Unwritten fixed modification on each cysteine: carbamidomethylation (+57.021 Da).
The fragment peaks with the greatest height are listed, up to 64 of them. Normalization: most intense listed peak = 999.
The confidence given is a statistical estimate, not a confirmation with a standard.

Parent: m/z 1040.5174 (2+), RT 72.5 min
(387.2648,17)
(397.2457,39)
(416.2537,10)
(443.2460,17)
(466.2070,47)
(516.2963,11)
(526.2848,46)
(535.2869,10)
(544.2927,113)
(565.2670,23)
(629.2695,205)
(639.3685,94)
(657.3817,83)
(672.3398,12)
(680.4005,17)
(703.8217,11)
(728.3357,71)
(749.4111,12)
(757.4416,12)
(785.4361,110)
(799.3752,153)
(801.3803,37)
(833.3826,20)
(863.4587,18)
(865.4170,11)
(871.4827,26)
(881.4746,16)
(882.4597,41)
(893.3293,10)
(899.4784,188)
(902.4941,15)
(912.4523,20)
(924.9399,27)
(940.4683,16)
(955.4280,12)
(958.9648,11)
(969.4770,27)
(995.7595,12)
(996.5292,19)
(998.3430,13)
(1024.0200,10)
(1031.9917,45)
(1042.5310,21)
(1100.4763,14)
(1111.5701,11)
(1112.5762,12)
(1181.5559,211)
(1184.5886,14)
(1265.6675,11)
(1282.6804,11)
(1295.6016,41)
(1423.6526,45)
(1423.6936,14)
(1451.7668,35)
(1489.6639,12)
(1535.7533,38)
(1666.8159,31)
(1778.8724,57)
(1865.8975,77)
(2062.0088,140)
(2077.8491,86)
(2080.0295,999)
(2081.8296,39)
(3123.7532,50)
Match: TISLEIQNPDGIAVYGM(ox)SR (high, 99%)
Chemical formula: C89H146N24O31S
Precursor error: -5.0 ppm
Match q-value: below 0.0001
Measured neutral mass: 2079.020 Da
Stretches of unproven order: T1-I2, G16-R19
Fragment matches:
mz,ion
466.2070,y4
629.2695,y5 +Y
728.3357,y6 +V
799.3752,y7 +A
912.4523,y8 +I
969.4770,y9 +G
1181.5559,y11 +PD
1295.6016,y12 +N
1423.6526,y13 +Q
833.3826,y15++ +EI
1778.8724,y16 +L
1865.8975,y17 +S
544.2927,b5
657.3817,b6 +I
785.4361,b7 +Q
899.4784,b8 +N
996.5292,b9 +P
1111.5701,b10 +D
1451.7668,b14
565.2670,y5-CH4SO
703.8217,y13-NH3++
924.9399,y17-NH3++
397.2457,b4-H2O
526.2848,b5-H2O
639.3685,b6-H2O
881.4746,b8-H2O
882.4597,b8-NH3
516.2963,a5
757.4416,a7
871.4827,a8
1031.9917,p-NH3++
2080.0295,p
443.2460,int(ISLE)
1112.5762,b10 isotope

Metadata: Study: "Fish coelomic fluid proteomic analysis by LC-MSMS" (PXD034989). Proteolysis was carried out with trypsin. Note that the instrument was timsTOF Pro.